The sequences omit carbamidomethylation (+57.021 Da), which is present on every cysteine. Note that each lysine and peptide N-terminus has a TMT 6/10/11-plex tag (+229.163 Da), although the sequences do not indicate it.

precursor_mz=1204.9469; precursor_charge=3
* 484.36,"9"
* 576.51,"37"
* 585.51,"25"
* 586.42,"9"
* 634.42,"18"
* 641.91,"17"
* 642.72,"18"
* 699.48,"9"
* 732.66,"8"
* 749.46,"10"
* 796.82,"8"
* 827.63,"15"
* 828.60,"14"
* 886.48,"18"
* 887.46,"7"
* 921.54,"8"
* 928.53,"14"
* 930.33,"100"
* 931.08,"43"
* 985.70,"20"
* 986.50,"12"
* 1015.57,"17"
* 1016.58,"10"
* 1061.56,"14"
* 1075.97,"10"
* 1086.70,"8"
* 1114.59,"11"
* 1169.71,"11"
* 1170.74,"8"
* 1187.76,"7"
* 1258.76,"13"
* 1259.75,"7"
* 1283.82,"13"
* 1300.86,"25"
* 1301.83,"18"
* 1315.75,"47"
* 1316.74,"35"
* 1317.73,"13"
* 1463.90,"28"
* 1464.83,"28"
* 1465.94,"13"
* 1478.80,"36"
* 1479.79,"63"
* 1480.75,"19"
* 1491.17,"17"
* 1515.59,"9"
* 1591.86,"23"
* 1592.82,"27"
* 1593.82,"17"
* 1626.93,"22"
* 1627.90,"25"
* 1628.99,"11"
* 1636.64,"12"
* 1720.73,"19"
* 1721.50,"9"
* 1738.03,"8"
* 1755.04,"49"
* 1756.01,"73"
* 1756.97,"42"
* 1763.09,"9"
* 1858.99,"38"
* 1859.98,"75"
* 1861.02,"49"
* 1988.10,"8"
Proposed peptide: IEINQTGTTLYYQPGLLYGGSVEHDCSVLR, 99%
Calculated monoisotopic mass: 3611.8133 Da | Error: +1.5 ppm | Intensity explained: 53% | Cleavages seen: 20 of 29 | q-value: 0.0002 | Stretches of unproven order: I1-I3, P14-L16, G20-S21, C26-R30
Fragment ions: b3 585.51, b3 iso1 586.42, y5 634.42, b4 699.48, b11²⁺ 732.66, y6 749.46, y14²⁺ 796.82, b5 827.63, y7 886.48, y7 iso1 887.46, b6 928.53, y17²⁺ 930.33, b7 985.70, b7 iso1 986.50, y8 1015.57, y8 iso1 1016.58, y19²⁺ 1075.97, b8 1086.70, y9 1114.59, b9 1187.76, y11 1258.76, y11 iso1 1259.75, b10-NH3 1283.82, b10 1300.86, b10 iso1 1301.83, y12 1315.75, y12 iso1 1316.74, b11 1463.90, b11 iso1 1464.83, y13 1478.80, y14 1591.86, y14 iso1 1592.82, b12 1626.93, b13-NH3 1738.03, b13 1755.04, y17 1858.99

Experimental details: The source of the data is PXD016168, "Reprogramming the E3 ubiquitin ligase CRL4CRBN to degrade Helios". The sample analysed here came from Homo sapiens. The sample: run type: fraction series; strain: Jurkat; material: cells; health: T-cell acute lymphoblastic leukemia cell line; time: 4 hours; tmt channels: vehicle (DMSO) x3, ALV1 1 µM, ALV2 1 µM; fraction: 17. Proteolytic enzyme: trypsin. Instrument: Orbitrap Fusion Lumos (fragmentation by CID). Low-resolution MS/MS; allow 0.5 m/z on fragment masses.